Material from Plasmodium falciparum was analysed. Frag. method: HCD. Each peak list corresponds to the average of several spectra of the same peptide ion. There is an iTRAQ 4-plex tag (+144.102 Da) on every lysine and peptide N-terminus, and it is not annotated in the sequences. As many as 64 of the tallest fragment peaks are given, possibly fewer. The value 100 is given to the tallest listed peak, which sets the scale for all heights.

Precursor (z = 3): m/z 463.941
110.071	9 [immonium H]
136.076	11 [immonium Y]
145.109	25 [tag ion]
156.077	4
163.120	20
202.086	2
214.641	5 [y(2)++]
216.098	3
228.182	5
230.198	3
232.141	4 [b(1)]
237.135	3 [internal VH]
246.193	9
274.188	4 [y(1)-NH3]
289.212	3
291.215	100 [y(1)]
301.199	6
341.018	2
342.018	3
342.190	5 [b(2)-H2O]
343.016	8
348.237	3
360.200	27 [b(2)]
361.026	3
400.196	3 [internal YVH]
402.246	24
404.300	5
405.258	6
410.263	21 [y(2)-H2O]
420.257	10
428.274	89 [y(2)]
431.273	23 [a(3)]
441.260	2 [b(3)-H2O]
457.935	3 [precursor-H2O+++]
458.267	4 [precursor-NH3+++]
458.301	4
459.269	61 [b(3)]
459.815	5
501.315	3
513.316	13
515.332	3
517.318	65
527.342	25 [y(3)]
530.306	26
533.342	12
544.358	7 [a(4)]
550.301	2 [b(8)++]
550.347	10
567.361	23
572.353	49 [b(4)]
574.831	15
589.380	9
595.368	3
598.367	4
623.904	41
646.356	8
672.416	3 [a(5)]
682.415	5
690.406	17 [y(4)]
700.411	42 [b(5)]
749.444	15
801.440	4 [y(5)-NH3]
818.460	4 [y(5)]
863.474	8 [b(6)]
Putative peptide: SQVLQYVHK (prob. 99%)
Modified residues: only the fixed ones
Explained intensity: 60%
Bond coverage: 8 of 8